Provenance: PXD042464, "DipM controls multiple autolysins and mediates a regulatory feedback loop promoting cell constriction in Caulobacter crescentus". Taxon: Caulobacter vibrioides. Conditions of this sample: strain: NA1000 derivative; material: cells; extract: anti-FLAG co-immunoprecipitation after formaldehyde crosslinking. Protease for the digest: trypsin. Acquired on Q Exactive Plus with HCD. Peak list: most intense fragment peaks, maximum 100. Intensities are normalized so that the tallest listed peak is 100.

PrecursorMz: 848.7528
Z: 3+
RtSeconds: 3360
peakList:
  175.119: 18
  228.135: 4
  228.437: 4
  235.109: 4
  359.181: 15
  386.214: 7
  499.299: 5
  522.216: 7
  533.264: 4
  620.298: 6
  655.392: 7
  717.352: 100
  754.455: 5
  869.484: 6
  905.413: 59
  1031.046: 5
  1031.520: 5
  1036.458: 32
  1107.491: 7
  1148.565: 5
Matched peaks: 175.12 -> y1 | 533.26 -> y5 | 620.30 -> y6 | 717.35 -> y7 | 359.18 -> y7(2+) | 905.41 -> y9 | 1036.46 -> y10 | 1107.49 -> y11 | 235.11 -> internal-YA
Putative peptide: VKAPTTLLYAYDTAMGMPSTAADR
P(correct): 0.90
Molecular formula: C111H178N28O36S2 | Theoretical neutral mass: 2543.2400 Da | Intensity explained: 80% | Bond coverage: 7 of 23 | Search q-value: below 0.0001 | Organism: Caulobacter vibrioides | Neutral mass: 2543.237 Da | Residues whose order the peaks leave open: V1-T13, G16-M17, T20-D23